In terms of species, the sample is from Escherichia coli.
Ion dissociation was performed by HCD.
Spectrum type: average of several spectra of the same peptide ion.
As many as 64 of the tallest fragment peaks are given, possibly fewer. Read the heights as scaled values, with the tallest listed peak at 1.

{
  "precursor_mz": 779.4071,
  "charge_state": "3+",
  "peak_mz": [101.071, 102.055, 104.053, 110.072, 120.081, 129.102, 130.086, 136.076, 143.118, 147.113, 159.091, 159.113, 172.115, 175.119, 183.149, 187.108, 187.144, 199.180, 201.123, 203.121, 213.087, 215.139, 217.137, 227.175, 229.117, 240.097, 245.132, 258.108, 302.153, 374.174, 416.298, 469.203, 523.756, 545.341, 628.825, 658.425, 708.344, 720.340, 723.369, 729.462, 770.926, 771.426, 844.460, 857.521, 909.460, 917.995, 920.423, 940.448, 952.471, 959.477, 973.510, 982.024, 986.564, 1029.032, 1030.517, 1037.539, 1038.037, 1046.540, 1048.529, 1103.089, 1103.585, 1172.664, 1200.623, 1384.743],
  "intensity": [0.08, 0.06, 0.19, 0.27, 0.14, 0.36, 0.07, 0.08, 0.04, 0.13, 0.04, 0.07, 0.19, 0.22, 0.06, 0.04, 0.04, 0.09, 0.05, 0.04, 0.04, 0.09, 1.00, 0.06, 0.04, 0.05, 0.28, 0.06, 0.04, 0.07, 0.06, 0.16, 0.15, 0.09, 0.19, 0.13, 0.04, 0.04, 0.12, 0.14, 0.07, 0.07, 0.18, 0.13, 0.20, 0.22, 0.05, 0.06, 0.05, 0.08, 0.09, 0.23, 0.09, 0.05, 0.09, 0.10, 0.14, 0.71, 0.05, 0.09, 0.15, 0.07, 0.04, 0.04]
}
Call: MIEQFFRPDSVEQALELKR
Match confidence: very strong
Elemental formula: C104H166N28O31S
Calculated mass: 2335.1995 Da
Bond coverage: 15 of 18
Protein match: Uncharacterized protein YgfM (ygfM, P64557)
Location: 1-19
Residues the ladder does not order: P8-D9, S10-V11, L17-K18
Peak assignments: {"101.071": "immonium Q", "102.055": "immonium E", "104.053": "immonium M", "120.081": "immonium F", "159.113": "internal SV-CO", "175.119": "y1", "187.108": "internal SV", "201.123": "internal VE-CO", "213.087": "internal PD", "217.137": "a2", "229.117": "internal VE", "240.097": "internal EQ-H2O", "245.132": "b2", "258.108": "internal EQ", "374.174": "b3", "416.298": "y3", "545.341": "y4", "658.425": "y5", "729.462": "y6", "770.926": "y13²⁺", "771.426": "y13²⁺ isotope", "844.460": "y14²⁺", "857.521": "y7", "917.995": "y15²⁺", "952.471": "b7", "973.510": "y16-NH3²⁺", "982.024": "y16²⁺", "986.564": "y8", "1037.539": "y17-H2O²⁺", "1038.037": "y17-NH3²⁺", "1046.540": "y17²⁺", "1103.089": "y18²⁺", "1103.585": "y18²⁺ isotope", "1172.664": "y10", "1384.743": "y12"}